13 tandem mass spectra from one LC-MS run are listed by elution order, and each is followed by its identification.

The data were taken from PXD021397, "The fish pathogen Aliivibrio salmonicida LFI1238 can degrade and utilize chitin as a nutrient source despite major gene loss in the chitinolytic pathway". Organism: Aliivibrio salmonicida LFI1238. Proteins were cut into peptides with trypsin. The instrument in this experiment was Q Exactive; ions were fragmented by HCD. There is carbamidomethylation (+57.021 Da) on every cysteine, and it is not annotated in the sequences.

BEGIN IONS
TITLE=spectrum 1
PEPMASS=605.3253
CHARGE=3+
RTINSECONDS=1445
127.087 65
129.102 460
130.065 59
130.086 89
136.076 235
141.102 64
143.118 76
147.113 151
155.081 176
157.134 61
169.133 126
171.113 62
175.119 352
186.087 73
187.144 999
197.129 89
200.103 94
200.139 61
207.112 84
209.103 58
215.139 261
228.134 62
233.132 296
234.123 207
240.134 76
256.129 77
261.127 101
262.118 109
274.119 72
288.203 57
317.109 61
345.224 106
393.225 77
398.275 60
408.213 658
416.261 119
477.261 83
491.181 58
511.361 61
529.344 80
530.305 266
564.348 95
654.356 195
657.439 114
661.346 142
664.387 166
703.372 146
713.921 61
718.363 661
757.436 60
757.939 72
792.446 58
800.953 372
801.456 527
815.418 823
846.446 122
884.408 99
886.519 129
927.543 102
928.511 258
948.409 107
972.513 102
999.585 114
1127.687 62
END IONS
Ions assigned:
ion	m/z
b3-18(2+)	141.10
y1	175.12
SGGD internal	317.11
y3	345.22
b4	398.28
y8(2+)	408.21
y4	416.26
b5	511.36
y5	530.31
y6	661.35
y7	718.36
y8	815.42
b10	928.51
Matches:
1) KIGVLTSGGDAPGMNAAVR (99%)
Explained intensity: 33%
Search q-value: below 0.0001
Observed mass: 1812.954 Da

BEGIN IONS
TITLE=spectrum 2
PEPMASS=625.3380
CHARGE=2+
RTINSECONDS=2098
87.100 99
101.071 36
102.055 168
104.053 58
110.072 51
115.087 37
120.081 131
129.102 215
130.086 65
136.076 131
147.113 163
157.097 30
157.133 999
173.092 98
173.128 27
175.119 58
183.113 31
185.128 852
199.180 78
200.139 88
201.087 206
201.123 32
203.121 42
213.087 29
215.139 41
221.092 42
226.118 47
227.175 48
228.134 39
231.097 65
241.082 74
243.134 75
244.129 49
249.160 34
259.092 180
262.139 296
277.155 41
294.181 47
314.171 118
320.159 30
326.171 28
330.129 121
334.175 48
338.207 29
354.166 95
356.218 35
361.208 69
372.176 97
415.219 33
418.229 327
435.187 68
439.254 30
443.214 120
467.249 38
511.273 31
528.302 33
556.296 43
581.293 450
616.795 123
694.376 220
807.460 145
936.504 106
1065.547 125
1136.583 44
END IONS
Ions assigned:
ion	m/z
E immonium	102.06
y1-18	129.10
y1-17	130.09
Y immonium	136.08
y1	147.11
GV internal	157.10
a2	157.13
AE-28 internal	173.09
b2	185.13
LI-28 internal	199.18
AE internal	201.09
EL-28 internal	215.14
YG internal	221.09
LI internal	227.18
EE-28 internal	231.10
EE-18 internal	241.08
EL internal	243.13
y2-18	244.13
IY-28 internal	249.16
EE internal	259.09
y2	262.14
IY internal	277.16
b3	314.17
YGV internal	320.16
AEE internal	330.13
IYG internal	334.18
ELI-18 internal	338.21
EEL-18 internal	354.17
ELI internal	356.22
y3	361.21
EEL internal	372.18
a4	415.22
y4	418.23
YGVD internal	435.19
b4	443.21
a5	528.30
b5	556.30
y5	581.29
y6	694.38
y7	807.46
y8	936.50
y9	1065.55
y10	1136.58
Matches:
1) LAEELIYGVDK (99%)
Explained intensity: 85%
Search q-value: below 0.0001
Observed mass: 1248.661 Da

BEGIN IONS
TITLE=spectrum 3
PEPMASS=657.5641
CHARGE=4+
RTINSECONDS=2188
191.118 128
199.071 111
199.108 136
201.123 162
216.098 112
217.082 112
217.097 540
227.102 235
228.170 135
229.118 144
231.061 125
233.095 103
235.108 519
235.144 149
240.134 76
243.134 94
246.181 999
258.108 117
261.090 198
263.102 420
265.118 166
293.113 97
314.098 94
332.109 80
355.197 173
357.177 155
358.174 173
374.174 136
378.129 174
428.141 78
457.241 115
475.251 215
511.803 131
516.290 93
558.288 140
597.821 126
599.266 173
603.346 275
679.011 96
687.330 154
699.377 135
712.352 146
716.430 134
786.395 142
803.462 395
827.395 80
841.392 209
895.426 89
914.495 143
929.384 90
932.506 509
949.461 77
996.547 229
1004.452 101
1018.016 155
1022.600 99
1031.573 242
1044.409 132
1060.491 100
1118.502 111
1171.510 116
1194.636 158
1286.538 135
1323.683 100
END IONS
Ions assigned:
ion	m/z
DT-18 internal	199.07
PE-28 internal	199.11
SI internal	201.12
TN internal	216.10
DT internal	217.08
PE internal	227.10
y2-18	228.17
DI internal	229.12
DD internal	231.06
a2	235.11
IE internal	243.13
y2	246.18
b2	263.10
EY-28 internal	265.12
EY internal	293.11
DDT-18 internal	314.10
DDT internal	332.11
PEK internal	355.20
KND internal	358.17
b3	378.13
y4-18	457.24
y4	475.25
y9(2+)	516.29
y10(2+)	597.82
PEKED internal	599.27
y5	603.35
y17(3+)	679.01
PEKEDI internal	712.35
y6	716.43
y7	803.46
y21(3+)	827.40
y8-18	914.50
y8	932.51
y17(2+)	1018.02
y9	1031.57
y10	1194.64
y11	1323.68
Matches:
1) FDDTNPEKEDIEYVESIKNDVK (99%)
Explained intensity: 66%
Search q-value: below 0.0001
Observed mass: 2626.227 Da

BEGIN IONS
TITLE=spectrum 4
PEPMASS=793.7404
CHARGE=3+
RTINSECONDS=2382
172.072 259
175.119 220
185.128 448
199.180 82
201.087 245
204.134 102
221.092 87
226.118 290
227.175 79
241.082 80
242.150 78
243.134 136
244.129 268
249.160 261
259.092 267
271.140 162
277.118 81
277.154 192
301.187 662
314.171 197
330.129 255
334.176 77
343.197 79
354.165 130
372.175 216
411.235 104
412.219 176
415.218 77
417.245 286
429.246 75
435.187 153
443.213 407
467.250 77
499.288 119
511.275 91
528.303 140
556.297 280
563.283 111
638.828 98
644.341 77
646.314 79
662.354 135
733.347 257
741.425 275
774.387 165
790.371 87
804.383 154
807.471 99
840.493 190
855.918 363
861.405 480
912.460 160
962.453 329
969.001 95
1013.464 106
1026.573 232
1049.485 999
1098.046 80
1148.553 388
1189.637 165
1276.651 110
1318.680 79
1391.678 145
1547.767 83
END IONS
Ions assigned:
ion	m/z
y1	175.12
b2	185.13
LI-28 internal	199.18
AE internal	201.09
YG internal	221.09
LI internal	227.18
EE-18 internal	241.08
EL internal	243.13
DK internal	244.13
IY-28 internal	249.16
EE internal	259.09
IY internal	277.15
b3	314.17
AEE internal	330.13
IYG internal	334.18
VDK internal	343.20
EEL-18 internal	354.17
EEL internal	372.18
a4	415.22
y3	417.25
YGVD internal	435.19
b4	443.21
a5	528.30
b5	556.30
y12(2+)	638.83
y5	646.31
y6	733.35
y15(2+)	774.39
y7	804.38
y16(2+)	855.92
y8	861.41
y17(2+)	912.46
y9	962.45
y18(2+)	969.00
y10	1049.49
y20(2+)	1098.05
y11	1148.55
y12	1276.65
y13	1391.68
y15	1547.77
Matches:
1) LAEELIYGVDKVSTGASNDIER (99%)
Explained intensity: 69%
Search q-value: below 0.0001
Observed mass: 2378.199 Da

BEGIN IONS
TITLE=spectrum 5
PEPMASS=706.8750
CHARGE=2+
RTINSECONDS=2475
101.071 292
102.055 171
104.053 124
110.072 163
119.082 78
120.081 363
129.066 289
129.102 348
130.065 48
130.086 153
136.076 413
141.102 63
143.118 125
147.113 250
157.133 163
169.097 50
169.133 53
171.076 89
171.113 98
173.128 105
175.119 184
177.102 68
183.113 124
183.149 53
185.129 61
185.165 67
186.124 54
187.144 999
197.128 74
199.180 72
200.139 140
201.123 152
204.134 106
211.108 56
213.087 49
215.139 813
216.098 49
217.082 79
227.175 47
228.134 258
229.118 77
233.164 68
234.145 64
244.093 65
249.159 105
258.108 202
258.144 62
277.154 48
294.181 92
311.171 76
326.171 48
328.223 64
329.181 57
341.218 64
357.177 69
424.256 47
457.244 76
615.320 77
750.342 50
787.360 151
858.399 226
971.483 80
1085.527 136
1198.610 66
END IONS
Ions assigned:
ion	m/z
E immonium	102.06
F immonium	120.08
y1-18	129.10
y1-17	130.09
Y immonium	136.08
y1	147.11
LA-28 internal	157.13
LA internal	185.13
a2	187.14
b2-18	197.13
LI-28 internal	199.18
IN-28 internal	200.14
b2	215.14
NE-28 internal	216.10
LI internal	227.18
IN internal	228.13
NE internal	244.09
y2-17	277.15
y2	294.18
b3	328.22
LIN internal	341.22
b4-18	424.26
y3	457.24
y6	787.36
y7	858.40
y8	971.48
y9	1085.53
y10	1198.61
Matches:
1) TLINLASNEYFK (99%)
Explained intensity: 61%
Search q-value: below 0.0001
Observed mass: 1411.735 Da

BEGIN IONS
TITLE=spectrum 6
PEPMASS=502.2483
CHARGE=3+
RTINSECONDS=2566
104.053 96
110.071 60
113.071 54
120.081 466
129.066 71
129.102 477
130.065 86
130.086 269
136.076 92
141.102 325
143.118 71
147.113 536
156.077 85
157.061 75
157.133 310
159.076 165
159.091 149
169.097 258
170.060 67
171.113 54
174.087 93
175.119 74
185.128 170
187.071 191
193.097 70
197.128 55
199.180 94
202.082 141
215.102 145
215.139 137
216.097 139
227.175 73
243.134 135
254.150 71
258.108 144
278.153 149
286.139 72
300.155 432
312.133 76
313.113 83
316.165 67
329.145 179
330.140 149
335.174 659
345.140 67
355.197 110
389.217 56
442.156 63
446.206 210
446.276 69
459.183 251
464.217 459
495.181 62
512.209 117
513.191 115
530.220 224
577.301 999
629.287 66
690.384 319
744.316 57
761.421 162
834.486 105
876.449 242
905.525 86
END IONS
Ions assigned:
ion	m/z
M immonium	104.05
y1-18	129.10
y1-17	130.09
AV-28 internal	143.12
y1	147.11
AI-28 internal	157.13
DA-28 internal	159.08
AV internal	171.11
a2	174.09
AI internal	185.13
DA internal	187.07
IL-28 internal	199.18
b2	202.08
VD internal	215.10
LE-28 internal	215.14
SQ internal	216.10
IL internal	227.18
LE internal	243.13
QE internal	258.11
y2	278.15
AVD internal	286.14
EAV internal	300.16
b3-18	312.13
b3-17	313.11
QEA internal	329.15
b3	330.14
y3	335.17
SQE internal	345.14
b4-17	442.16
y4-18	446.21
b4	459.18
y4	464.22
b5-18	512.21
b5-17	513.19
b5	530.22
y5	577.30
b6	629.29
y6	690.38
b7	744.32
y7	761.42
y8	876.45
Matches:
1) NSQEAVDAILEGMK (99%)
Explained intensity: 77%
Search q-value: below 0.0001
Observed mass: 1503.723 Da

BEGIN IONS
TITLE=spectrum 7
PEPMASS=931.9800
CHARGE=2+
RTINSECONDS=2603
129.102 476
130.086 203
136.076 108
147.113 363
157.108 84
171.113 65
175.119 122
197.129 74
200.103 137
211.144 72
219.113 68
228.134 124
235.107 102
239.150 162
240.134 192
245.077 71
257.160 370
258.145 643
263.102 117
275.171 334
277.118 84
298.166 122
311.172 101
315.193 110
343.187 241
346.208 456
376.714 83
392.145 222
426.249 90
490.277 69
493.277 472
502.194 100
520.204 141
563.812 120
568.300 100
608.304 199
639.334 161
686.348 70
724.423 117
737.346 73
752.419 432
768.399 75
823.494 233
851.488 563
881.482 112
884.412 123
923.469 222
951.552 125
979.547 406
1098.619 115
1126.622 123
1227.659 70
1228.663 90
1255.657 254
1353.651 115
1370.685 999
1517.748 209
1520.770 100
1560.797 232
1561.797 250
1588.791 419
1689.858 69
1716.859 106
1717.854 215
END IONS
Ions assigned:
ion	m/z
y1-18	129.10
y1-17	130.09
y1	147.11
QA internal	200.10
FA internal	219.11
VQ internal	228.13
DF-28 internal	235.11
ED internal	245.08
y2-18	257.16
y2-17	258.15
DF internal	263.10
y2	275.17
FE internal	277.12
a2	315.19
b2	343.19
y3	346.21
FED internal	392.15
b7(2+)	426.25
b8(2+)	490.28
y4	493.28
QFED internal	520.20
b9(2+)	563.81
b4	568.30
y5	608.30
b5	639.33
a6	724.42
y6	737.35
b6	752.42
a7	823.49
b7	851.49
y7	884.41
precursor-17(2+)	923.47
a8	951.55
b8	979.55
a9	1098.62
b9	1126.62
a10	1227.66
a10+i	1228.66
b10	1255.66
b11-17	1353.65
b11	1370.69
b12	1517.75
y13	1520.77
a13	1560.80
a13+i	1561.80
b13	1588.79
b14	1716.86
b14+i	1717.85
Matches:
1) RWPQALVQFEDFAQK (99%)
Explained intensity: 87%
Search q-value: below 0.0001
Observed mass: 1861.945 Da

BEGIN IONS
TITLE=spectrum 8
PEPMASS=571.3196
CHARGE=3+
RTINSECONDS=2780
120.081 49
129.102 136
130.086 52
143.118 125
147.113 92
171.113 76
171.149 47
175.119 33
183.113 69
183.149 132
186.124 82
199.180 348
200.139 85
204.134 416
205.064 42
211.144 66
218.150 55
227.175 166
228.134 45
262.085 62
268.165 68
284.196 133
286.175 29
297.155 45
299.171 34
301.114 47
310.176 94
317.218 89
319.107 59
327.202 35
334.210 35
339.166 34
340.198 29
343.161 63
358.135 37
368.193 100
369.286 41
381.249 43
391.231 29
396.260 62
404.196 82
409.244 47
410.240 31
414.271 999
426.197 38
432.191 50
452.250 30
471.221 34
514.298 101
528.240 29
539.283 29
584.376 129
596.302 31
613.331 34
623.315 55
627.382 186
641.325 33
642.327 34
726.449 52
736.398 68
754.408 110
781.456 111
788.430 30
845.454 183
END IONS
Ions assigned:
ion	m/z
y1-18	129.10
y1-17	130.09
LG-28 internal	143.12
y1	147.11
LG internal	171.11
IP-28 internal	183.15
y2-18	186.12
a2	199.18
y2	204.13
GM[Oxidation] internal	205.06
IP internal	211.14
b2	227.18
GLG internal	228.13
GGM[Oxidation] internal	262.09
GIP internal	268.17
b3	284.20
QGI internal	299.17
GDQ internal	301.11
y3	317.22
GGM[Oxidation]G internal	319.11
GLGD internal	343.16
GDQG internal	358.14
GIPI internal	381.25
y4-18	396.26
y4	414.27
y6	584.38
b8-18	736.40
b8	754.41
y9-64	781.46
y8	788.43
y9	845.45
Matches:
1) ILGLGDQGIGGM[Oxidation]GIPIGK (99%)
Explained intensity: 71%
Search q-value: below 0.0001
Observed mass: 1710.937 Da

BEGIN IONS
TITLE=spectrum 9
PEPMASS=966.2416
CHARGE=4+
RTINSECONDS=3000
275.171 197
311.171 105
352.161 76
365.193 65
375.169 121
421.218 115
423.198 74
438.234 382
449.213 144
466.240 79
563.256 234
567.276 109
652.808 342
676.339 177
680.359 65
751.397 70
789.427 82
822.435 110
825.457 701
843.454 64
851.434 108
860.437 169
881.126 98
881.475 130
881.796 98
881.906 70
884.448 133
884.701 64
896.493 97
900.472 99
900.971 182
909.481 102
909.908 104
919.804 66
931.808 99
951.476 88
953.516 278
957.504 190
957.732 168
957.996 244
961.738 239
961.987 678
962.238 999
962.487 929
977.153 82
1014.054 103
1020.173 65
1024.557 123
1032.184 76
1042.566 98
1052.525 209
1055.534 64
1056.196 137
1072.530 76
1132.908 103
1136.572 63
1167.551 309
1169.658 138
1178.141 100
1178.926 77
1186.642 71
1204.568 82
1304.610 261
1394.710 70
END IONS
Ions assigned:
ion	m/z
y3	275.17
b3-18	311.17
IHN internal	365.19
y4	438.23
b4-17	449.21
b4	466.24
b5-17	563.26
y5	567.28
y12(2+)	652.81
b6-17	676.34
y6	680.36
y7	751.40
b7-17	789.43
y8	822.44
b15-17(2+)	851.43
y24(3+)	881.13
b16-18(2+)	900.47
b16-17(2+)	900.97
b16(2+)	909.48
y9	951.48
b17-17(2+)	957.50
precursor-18(4+)	961.74
precursor-17(4+)	961.99
precursor-17(4+)+i	962.24
precursor-17(4+)+2i	962.49
b18-17(2+)	1014.05
b19-17(2+)	1042.57
y10	1052.53
y20(2+)	1072.53
y31(3+)	1132.91
y11	1167.55
b11-17	1204.57
y12	1304.61
Matches:
1) QSIHNILQGDDDRLLVIIGPCSIHDTEAALEYGAK (90%)
Explained intensity: 64%
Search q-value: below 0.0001
Observed mass: 3860.937 Da

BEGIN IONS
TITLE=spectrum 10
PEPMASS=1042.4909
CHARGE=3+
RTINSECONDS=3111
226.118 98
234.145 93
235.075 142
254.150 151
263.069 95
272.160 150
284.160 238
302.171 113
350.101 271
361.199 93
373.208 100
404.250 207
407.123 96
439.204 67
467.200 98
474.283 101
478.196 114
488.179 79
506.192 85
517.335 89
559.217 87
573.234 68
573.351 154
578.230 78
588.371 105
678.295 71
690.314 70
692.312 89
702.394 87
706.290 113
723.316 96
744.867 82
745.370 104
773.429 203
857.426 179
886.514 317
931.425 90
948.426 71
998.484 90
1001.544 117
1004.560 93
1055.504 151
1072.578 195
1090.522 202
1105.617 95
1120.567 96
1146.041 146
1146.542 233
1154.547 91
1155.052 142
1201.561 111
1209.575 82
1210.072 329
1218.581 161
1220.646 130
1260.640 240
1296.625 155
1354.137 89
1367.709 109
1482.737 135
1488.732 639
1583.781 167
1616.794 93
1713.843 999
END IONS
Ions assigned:
ion	m/z
PGA internal	226.12
SM[Oxidation] internal	235.08
b3-18	254.15
M[Oxidation]D internal	263.07
b3	272.16
SM[Oxidation]D internal	350.10
y2	361.20
SM[Oxidation]DG internal	407.12
y3	474.28
b6-18	573.23
y4	573.35
b7	690.31
y5	702.39
y13(2+)	744.87
y13(2+)+i	745.37
y6	773.43
y16(2+)	857.43
y7	886.51
y8	1001.54
y9	1072.58
y21(2+)	1090.52
y22-17(2+)	1146.04
y22-17(2+)+i	1146.54
y22(2+)	1154.55
y22(2+)+i	1155.05
y23-18(2+)	1209.58
y23-17(2+)	1210.07
y23(2+)	1218.58
y11	1260.64
y25(2+)	1296.63
y26(2+)	1354.14
y13	1488.73
y15	1616.79
y16	1713.84
Matches:
1) ALSM[Oxidation]DGVQQANSGHPGAPMGMADIAEVLWR (99%)
Explained intensity: 66%
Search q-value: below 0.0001
Observed mass: 3124.451 Da

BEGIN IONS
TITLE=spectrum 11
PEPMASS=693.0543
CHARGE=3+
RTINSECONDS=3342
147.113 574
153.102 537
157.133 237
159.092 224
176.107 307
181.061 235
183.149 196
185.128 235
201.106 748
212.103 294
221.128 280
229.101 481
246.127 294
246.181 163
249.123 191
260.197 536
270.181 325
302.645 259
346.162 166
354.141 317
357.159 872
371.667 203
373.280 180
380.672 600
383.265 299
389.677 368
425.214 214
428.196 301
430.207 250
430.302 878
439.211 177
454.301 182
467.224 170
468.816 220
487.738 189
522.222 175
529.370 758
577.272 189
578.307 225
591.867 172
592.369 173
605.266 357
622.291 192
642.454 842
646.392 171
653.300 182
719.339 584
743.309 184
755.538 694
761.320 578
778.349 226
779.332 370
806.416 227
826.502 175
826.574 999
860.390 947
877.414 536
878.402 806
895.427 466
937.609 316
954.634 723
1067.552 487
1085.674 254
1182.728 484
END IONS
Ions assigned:
ion	m/z
y1	147.11
AL-28 internal	157.13
AL internal	185.13
PM-28 internal	201.11
PM internal	229.10
y2	260.20
LVG internal	270.18
b6-18(2+)	302.65
b7-18(2+)	346.16
b4-18	354.14
PMQ internal	357.16
y3	373.28
LLVG internal	383.27
b8-18(2+)	389.68
LHSS internal	425.21
PMQA internal	428.20
y4	430.30
b9-18(2+)	439.21
b5-18	467.22
b10-18(2+)	487.74
y5	529.37
y11(2+)	591.87
y11(2+)+i	592.37
b6-17	605.27
b6	622.29
y6	642.45
b13-17(2+)	653.30
y7	755.54
b8-18	778.35
b8-17	779.33
y8	826.57
b9-18	877.41
b9-17	878.40
b9	895.43
y9-17	937.61
y9	954.63
y10	1085.67
y11	1182.73
Matches:
1) QGADLHSSVPMQALLVGLLK (99%)
Explained intensity: 66%
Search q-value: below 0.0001
Observed mass: 2076.141 Da

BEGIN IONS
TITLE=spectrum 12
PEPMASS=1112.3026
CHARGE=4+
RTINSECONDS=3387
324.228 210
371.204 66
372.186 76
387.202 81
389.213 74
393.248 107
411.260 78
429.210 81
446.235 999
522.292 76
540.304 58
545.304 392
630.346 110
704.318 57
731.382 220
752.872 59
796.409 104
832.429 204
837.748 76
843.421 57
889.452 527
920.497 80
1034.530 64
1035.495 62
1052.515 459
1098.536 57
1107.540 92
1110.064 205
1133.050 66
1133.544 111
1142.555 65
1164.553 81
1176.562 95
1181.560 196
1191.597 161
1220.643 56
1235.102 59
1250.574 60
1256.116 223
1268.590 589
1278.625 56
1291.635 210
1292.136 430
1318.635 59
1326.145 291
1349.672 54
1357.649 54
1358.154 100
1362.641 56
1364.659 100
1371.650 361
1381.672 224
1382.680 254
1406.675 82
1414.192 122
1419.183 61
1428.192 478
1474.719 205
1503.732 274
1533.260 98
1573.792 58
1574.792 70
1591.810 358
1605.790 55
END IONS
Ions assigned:
ion	m/z
LPI internal	324.23
y3-18	371.20
y3-17	372.19
b3	387.20
y3	389.21
PILS internal	411.26
y4-17	429.21
y4	446.24
PILSE internal	540.30
y5	545.30
y6	731.38
y14(2+)	796.41
y7	832.43
b22(3+)	837.75
y8	889.45
b8	920.50
y9-17	1035.50
y9	1052.52
b20(2+)	1110.06
y10	1181.56
b21(2+)	1191.60
b11	1220.64
y11-18	1250.57
b22(2+)	1256.12
y11	1268.59
b23(2+)	1291.64
b23(2+)+i	1292.14
b24-18(2+)	1362.64
y12-17	1364.66
b24(2+)	1371.65
y12	1381.67
y12+i	1382.68
b25-18(2+)	1419.18
b25(2+)	1428.19
b27(2+)	1533.26
y14-18	1573.79
y14-17	1574.79
y14	1591.81
Matches:
1) IWSPVSHLNSVQNSEALREAYEACLPILSEYGTWVGQNK (99%)
Explained intensity: 76%
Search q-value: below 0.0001
Observed mass: 4445.181 Da

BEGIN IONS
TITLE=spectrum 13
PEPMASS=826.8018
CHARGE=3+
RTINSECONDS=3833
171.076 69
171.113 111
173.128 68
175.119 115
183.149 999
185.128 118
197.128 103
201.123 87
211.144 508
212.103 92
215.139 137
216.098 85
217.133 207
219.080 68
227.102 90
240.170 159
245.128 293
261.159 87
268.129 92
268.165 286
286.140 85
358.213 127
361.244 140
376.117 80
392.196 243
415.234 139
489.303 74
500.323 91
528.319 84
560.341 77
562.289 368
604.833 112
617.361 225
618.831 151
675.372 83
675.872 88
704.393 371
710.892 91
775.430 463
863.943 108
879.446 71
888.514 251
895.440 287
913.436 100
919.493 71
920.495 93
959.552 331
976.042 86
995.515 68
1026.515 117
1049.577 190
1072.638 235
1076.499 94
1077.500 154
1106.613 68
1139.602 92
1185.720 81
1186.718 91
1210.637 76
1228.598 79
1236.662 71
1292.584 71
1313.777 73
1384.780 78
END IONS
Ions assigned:
ion	m/z
b2	171.11
ASG internal	216.10
a3	240.17
b3	268.17
PIF internal	358.21
y3	361.24
PIFG internal	415.23
y4	489.30
a5	500.32
b5	528.32
y5	560.34
y6	617.36
y7	704.39
y8	775.43
y9	888.51
y10	959.55
y19(2+)	976.04
y20(2+)	1049.58
y11	1072.64
y12	1185.72
y12+i	1186.72
y13	1313.78
Matches:
1) GLPIFGICLGHQILALASGAQTIK (99%)
Explained intensity: 38%
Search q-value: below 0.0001
Observed mass: 2477.384 Da